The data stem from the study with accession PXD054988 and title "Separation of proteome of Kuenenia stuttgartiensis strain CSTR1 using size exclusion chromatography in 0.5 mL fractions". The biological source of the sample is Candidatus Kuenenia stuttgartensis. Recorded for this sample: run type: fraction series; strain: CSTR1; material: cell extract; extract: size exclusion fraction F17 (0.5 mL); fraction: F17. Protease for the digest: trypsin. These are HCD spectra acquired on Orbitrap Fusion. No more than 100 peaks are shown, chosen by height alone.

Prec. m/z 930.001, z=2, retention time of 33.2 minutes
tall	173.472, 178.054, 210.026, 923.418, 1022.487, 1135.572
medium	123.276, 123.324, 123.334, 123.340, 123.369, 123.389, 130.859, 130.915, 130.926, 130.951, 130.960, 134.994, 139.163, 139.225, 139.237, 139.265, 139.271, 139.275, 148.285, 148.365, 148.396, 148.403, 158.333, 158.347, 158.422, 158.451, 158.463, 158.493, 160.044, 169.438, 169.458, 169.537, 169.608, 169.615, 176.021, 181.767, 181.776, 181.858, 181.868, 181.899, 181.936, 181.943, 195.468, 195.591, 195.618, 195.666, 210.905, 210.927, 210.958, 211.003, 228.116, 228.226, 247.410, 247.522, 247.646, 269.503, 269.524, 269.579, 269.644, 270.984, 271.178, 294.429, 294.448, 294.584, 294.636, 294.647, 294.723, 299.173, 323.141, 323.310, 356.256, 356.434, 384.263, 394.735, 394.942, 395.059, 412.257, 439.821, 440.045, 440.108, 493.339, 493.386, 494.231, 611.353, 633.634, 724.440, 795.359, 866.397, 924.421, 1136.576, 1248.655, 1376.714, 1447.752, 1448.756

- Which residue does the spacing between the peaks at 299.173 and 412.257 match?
  The residue matching the gap of 113.084 is leucine or isoleucine (L/I), residue mass 113.084.

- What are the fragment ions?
  y4 = 494.231, y7 +ATE = 795.359, y8 +A = 866.397, y9 +G = 923.418, y10 +V = 1022.487, y11 +L = 1135.572, y12 +I = 1248.655, y13 +Q = 1376.714, y14 +A = 1447.752, b4 = 299.173, b5 +I = 412.257, b7 +AQ = 611.353, b8 +I = 724.440, a4 = 271.178, a5 = 384.263, y9 13C = 924.421, y11 13C = 1136.576, y14 13C = 1448.756

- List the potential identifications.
  LAGGIAQILVGAATESEMK
Posterior probability: 0.99
Not ruled out: n/a

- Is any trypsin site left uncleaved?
  No missed sites.

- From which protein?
  Chaperonin GroEL (groEL_3, A0A2C9CFG1, Kuenenia stuttgartiensis), residues 371 to 389 (other genes whose proteins hold it: 1).

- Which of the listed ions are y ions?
  y4, y7, y8, y9, y10, y11, y12, y13 and y14.

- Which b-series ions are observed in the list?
  b4, b5, b7 and b8.